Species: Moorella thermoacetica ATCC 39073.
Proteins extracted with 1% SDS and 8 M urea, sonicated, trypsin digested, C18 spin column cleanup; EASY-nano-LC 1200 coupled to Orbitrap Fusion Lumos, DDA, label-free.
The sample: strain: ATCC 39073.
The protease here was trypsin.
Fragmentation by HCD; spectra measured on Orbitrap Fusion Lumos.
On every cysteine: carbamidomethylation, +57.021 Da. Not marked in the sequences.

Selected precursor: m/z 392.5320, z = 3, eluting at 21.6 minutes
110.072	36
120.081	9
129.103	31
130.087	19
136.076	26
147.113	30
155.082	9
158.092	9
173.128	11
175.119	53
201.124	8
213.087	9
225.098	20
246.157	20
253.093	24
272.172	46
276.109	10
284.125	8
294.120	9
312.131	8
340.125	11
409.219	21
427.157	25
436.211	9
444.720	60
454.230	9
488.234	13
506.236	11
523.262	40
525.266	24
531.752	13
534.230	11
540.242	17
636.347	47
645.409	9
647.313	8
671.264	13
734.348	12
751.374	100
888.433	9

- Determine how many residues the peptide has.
  Length: 10 residues.

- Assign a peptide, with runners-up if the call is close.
  LSSHDINYAR
Conf.: 0.99

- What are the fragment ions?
  H immonium (110.072) | Y immonium (136.076) | y1-NH3 (158.092) | a2 (173.128) | y1 (175.119) | b2 (201.124) | internal SH (225.098) | y2 (246.157) | internal HD (253.093) | internal SSH-H2O (294.120) | internal SSH (312.131) | internal SHD (340.125) | y3 (409.219) | internal SSHD (427.157) | y7-NH3²⁺ (436.211) | y7²⁺ (444.720) | y8²⁺ (488.234) | y4-NH3 (506.236) | y4 (523.262) | y9²⁺ (531.752) | b5 (540.242) | y5 (636.347) | y6-NH3 (734.348) | y6 (751.374) | y7 (888.433)

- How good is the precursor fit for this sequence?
  Error +0.9 ppm vs. calculated m/z 392.5316.